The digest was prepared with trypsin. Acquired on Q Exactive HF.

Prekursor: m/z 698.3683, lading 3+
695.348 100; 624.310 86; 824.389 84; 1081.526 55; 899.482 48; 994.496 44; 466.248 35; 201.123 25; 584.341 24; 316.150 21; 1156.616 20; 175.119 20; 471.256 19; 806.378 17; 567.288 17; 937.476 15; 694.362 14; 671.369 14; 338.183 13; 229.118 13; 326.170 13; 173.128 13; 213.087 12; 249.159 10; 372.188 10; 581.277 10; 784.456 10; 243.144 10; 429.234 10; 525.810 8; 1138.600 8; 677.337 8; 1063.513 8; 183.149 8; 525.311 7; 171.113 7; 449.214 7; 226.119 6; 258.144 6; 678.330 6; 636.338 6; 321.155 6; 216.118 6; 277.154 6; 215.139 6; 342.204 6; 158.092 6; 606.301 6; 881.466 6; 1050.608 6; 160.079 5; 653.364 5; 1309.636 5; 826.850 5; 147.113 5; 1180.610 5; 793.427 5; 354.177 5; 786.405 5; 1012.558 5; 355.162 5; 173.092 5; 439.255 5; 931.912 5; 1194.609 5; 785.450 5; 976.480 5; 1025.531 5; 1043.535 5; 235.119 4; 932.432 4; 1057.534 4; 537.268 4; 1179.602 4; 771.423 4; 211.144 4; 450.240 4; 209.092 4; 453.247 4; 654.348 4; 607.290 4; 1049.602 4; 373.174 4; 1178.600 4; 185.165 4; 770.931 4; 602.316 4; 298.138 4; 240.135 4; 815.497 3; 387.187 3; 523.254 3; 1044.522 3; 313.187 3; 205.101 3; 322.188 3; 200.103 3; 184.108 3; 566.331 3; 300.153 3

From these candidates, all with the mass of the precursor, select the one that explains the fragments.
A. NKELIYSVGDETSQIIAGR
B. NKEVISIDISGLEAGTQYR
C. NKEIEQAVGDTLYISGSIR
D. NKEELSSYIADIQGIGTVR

Best fit: B

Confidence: secure, 99%
Peak assignments: y6 = 695.35 | y5 = 624.31 | y7 = 824.39 | y10 = 1081.53 | b8 = 899.48 | y9 = 994.50 | int. IS = 201.12 | b5 = 584.34 | int. SID = 316.15 | b11 = 1156.62 | y1 = 175.12 | b4 = 471.26 | y7-H2O = 806.38 | y4 = 567.29 | y8 = 937.48 | b6 = 671.37 | y2 = 338.18 | int. EV = 229.12 | int. IS-CO = 173.13 | b3 = 372.19 | b7 = 784.46 | b2 = 243.14 | int. EVIS = 429.23 | b11-H2O = 1138.60 | y6-H2O = 677.34 | y10-H2O = 1063.51 | int. GL = 171.11 | y3-NH3 = 449.21 | b2-NH3 = 226.12 | int. KE = 258.14 | y2-NH3 = 321.16 | int. EVI = 342.20 | y1-NH3 = 158.09 | y5-H2O = 606.30 | b8-H2O = 881.47 | b6-H2O = 653.36 | y12 = 1309.64 | b3-H2O = 354.18 | b9 = 1012.56 | b3-NH3 = 355.16 | y11 = 1194.61 | y9-H2O = 976.48 | b8²⁺ = 450.24 | b4-H2O = 453.25 | b6-NH3 = 654.35 | int. DISG = 373.17 | int. SID-H2O = 298.14 | int. KE-H2O = 240.14 | int. SGLE = 387.19 | b5-H2O = 566.33 | int. GLE = 300.15
Probable co-eluting peptide: IPDIIYIVDPHKEQIAVK [z=3] - y1 = 147.11 | b2 = 211.14 | b3 = 326.17 | b4 = 439.26 | y7 = 815.50 | y9 = 1049.60